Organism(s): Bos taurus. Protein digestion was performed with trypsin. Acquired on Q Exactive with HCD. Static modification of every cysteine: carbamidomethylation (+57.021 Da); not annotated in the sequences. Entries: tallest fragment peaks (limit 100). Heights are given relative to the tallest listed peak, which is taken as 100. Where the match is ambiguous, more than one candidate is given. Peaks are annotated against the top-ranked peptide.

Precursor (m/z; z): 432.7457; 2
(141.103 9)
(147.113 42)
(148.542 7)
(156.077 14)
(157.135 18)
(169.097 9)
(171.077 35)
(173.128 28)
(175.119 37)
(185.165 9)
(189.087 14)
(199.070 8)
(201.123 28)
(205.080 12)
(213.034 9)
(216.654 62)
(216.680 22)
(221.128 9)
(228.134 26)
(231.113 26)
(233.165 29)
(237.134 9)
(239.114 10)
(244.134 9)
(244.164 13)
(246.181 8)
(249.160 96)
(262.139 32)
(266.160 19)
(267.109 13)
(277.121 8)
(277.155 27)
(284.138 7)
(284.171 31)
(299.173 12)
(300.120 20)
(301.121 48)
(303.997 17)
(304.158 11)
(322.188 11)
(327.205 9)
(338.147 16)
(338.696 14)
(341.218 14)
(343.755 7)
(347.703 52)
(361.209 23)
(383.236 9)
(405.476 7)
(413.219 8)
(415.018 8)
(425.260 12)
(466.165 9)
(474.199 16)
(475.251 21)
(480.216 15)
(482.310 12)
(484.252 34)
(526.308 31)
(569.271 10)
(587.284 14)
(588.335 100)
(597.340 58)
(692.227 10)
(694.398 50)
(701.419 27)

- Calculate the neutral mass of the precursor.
  The expression (m/z − 1.00728) × 2 evaluates to 863.477 Da.

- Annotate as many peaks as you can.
  y5 at 588.335 | a2 at 249.160 | y1 at 147.113 | y2 at 262.139 | b2 at 277.155 | y6 at 701.419 | y3 at 361.209 | y4 at 475.251 | internal LLN at 341.218 | internal LNV at 327.205

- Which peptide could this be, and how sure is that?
  YLLNVDK - confident

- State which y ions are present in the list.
  y1, y2, y3, y4, y5 and y6.